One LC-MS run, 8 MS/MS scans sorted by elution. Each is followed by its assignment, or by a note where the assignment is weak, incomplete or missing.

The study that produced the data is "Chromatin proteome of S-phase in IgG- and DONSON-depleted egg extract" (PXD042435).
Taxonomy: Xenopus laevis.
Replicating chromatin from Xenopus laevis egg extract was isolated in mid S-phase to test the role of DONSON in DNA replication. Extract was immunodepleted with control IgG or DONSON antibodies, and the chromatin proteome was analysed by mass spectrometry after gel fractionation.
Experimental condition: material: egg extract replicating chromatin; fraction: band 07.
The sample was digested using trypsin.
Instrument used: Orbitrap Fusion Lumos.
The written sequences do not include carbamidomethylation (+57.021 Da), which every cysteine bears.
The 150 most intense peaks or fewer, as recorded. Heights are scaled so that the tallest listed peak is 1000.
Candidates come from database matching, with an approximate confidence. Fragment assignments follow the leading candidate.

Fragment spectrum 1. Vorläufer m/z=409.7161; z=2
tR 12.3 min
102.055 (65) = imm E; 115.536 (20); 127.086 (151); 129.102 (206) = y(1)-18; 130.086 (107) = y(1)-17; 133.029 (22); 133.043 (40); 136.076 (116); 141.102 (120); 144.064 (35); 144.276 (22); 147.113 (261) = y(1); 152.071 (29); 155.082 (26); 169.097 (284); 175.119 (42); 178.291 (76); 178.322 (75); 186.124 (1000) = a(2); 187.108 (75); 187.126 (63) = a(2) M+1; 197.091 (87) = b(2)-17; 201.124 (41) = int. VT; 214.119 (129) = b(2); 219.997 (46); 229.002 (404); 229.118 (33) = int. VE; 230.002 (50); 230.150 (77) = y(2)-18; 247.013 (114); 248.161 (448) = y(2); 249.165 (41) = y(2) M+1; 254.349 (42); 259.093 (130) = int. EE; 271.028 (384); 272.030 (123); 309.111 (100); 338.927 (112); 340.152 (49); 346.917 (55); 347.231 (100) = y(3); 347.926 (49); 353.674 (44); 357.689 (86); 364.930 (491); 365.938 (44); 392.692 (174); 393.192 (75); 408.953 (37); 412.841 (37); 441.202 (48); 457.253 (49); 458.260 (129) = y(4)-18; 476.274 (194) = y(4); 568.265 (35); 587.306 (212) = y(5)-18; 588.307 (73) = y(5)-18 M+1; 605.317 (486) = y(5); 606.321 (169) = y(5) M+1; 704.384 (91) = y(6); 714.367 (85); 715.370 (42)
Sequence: NVEEVTK, almost certain
Modifications: none
Precursor neutral mass: 817.418 Da

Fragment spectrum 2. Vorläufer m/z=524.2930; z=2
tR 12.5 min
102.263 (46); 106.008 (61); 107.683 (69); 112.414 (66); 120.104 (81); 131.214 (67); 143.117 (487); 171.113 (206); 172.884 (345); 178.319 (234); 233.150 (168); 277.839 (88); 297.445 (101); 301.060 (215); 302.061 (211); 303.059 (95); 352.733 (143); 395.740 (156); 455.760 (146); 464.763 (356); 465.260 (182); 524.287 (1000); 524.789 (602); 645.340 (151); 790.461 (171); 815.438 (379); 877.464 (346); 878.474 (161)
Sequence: no reliable match
Precursor neutral mass: 1046.571 Da

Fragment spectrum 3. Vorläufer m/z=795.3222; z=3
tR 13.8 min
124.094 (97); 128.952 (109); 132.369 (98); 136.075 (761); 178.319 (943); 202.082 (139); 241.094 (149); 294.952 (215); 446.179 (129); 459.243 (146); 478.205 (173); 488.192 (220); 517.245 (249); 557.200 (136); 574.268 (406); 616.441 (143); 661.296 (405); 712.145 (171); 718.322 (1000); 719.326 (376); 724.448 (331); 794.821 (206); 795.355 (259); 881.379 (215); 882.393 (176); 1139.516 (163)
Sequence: no reliable match
Precursor neutral mass: 2382.945 Da

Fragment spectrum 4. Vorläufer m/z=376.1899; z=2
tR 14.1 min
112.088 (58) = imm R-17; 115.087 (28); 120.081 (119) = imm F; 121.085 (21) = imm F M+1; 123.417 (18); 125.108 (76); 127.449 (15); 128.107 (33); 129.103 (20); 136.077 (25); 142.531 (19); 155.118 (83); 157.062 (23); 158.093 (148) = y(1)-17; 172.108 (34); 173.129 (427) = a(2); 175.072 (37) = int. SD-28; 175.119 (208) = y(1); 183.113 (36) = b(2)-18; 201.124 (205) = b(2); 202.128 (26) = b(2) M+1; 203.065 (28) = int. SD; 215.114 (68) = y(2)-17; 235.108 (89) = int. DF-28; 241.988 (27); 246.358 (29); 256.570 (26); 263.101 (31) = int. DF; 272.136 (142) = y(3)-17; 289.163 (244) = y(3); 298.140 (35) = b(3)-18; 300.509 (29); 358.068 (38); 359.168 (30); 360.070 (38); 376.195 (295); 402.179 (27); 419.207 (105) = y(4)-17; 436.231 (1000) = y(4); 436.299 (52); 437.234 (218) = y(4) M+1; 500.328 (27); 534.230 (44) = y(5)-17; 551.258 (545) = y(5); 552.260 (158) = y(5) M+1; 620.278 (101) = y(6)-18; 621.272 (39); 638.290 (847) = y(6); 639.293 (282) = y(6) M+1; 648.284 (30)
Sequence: LSDFGGR, highly likely
Modifications: none
Precursor neutral mass: 750.365 Da

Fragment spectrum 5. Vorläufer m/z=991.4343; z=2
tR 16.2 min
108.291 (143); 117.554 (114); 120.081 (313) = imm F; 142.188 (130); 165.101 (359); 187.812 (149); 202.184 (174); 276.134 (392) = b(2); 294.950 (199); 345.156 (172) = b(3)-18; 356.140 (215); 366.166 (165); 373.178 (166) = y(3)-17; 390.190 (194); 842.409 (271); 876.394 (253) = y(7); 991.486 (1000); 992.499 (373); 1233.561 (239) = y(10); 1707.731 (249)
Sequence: FQSEEQQQTEDELQDK, about even
Precursor neutral mass: 1980.854 Da

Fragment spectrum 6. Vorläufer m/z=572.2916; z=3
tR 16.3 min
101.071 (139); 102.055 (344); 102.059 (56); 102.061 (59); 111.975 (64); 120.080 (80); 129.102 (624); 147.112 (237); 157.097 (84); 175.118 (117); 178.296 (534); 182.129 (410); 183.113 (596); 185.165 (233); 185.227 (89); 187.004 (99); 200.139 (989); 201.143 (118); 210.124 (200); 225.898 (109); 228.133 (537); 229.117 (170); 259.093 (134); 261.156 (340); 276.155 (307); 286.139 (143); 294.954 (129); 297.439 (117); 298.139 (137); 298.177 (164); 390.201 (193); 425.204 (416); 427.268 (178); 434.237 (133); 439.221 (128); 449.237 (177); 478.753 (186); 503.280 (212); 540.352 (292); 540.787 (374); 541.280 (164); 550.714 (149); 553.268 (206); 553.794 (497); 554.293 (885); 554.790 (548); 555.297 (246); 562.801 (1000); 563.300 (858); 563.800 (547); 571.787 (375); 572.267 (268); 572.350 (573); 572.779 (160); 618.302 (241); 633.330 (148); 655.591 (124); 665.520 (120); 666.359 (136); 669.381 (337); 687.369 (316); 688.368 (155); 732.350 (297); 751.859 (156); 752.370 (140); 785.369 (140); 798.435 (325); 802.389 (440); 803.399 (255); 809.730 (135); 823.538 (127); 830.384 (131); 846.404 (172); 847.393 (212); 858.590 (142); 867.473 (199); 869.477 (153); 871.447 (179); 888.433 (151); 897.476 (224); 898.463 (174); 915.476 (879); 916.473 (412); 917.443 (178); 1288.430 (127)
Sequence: no confident match
Precursor neutral mass: 1713.853 Da

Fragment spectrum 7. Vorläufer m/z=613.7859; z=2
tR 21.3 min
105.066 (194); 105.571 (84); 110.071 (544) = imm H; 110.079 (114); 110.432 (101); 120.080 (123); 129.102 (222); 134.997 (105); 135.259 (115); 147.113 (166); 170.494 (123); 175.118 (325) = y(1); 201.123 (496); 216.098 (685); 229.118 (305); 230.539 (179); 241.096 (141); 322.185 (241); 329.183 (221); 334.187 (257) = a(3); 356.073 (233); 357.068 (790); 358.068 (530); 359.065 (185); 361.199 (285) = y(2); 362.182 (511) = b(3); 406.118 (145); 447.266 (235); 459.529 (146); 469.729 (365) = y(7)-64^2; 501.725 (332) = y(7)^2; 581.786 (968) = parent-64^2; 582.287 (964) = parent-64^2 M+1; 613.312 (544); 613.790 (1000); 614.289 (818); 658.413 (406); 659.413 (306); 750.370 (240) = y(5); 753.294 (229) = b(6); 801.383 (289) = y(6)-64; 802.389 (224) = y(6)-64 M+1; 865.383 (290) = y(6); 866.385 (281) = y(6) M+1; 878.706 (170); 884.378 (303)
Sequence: [Gln->pyro-Glu]-QLHDEM[Oxidation]LWR, more likely than not
Precursor neutral mass: 1225.557 Da

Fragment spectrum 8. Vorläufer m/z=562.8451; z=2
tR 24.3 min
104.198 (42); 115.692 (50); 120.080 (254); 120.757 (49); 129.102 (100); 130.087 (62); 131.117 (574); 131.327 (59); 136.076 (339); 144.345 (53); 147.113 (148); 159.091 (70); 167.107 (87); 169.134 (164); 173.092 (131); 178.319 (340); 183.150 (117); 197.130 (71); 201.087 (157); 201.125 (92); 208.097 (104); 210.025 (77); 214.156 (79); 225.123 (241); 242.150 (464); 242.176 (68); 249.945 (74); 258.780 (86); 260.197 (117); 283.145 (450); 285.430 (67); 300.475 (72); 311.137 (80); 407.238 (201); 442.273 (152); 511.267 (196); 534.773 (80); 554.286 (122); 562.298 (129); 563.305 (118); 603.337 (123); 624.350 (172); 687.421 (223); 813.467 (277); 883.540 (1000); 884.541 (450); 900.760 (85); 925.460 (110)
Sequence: no reliable match
Precursor neutral mass: 1123.676 Da